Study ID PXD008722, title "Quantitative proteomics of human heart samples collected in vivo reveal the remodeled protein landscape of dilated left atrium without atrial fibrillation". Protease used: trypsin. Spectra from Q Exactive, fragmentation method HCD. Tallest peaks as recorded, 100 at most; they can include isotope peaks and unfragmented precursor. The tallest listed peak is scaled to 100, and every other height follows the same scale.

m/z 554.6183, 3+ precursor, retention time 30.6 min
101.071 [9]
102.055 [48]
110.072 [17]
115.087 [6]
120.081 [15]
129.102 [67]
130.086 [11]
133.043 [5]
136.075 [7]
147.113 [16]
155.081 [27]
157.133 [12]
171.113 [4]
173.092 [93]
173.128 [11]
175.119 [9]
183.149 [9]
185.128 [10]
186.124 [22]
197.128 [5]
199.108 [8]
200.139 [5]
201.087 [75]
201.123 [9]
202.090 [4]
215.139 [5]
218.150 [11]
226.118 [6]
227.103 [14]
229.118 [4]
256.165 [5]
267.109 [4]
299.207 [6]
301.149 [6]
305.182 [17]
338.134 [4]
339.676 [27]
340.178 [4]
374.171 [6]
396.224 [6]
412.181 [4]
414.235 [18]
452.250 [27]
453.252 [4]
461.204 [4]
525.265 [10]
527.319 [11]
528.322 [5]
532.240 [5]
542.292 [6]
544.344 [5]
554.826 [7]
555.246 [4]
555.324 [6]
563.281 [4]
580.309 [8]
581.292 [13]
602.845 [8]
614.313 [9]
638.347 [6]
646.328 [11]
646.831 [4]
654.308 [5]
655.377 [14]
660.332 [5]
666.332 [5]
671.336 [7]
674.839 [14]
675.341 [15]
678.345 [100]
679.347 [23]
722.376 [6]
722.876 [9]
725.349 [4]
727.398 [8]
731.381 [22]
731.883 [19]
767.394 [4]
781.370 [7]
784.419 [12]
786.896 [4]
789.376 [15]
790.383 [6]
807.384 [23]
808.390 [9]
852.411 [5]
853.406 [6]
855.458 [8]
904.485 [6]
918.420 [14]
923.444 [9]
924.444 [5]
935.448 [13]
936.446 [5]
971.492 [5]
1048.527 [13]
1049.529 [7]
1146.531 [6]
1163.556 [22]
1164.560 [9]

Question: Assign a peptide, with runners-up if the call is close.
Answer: {"AELGKDLQEPEFSAK": "99%"}

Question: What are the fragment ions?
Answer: imm(Q) (101.071) | imm(E) (102.055) | imm(F) (120.081) | y1-H2O (129.102) | y1-NH3 (130.086) | y1 (147.113) | LG internal (171.113) | a2 (173.092) | GK internal (186.124) | EP-CO internal (199.108) | y2-H2O (200.139) | b2 (201.087) | y2-NH3 (201.123) | b2 13C (202.090) | y2 (218.150) | EP internal (227.103) | DL internal (229.118) | LGK internal (299.207) | GKD internal (301.149) | y3 (305.182) | y6^2 (339.676) | y6^2 13C (340.178) | PEF internal (374.171) | LGKD internal (414.235) | y4 (452.250) | y4 13C (453.252) | PEFS internal (461.204) | PEFSA internal (532.240) | y5-H2O (563.281) | y5 (581.292) | b6 (614.313) | y11^2 (646.328) | y11^2 13C (646.831) | y6-H2O (660.332) | y12-NH3^2 (666.332) | y12^2 (674.839) | y12^2 13C (675.341) | y6 (678.345) | y6 13C (679.347) | y13-H2O^2 (722.376) | y13-H2O^2 13C (722.876) | b7 (727.398) | y13^2 (731.381) | y13^2 13C (731.883) | y14-H2O^2 (786.896) | y7-H2O (789.376) | y7-H2O 13C (790.383) | y7 (807.384) | y7 13C (808.390) | b8 (855.458) | y8-NH3 (918.420) | y8 (935.448) | y8 13C (936.446) | y9 (1048.527) | y9 13C (1049.529) | y10-NH3 (1146.531) | y10 (1163.556) | y10 13C (1164.560)

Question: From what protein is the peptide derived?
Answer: Histamine N-methyltransferase (HNMT, P50135), residues 260 to 274.

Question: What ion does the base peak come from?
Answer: m/z 678.345 is y6: the last 6 residues (PEFSAK), charge 1+.

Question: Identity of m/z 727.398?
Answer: Peak m/z 727.398 -> b7: the first 7 residues (AELGKDL), charge 1+.

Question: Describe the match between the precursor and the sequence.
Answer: By calculation the m/z is 554.6175, which means an error of +1.4 ppm.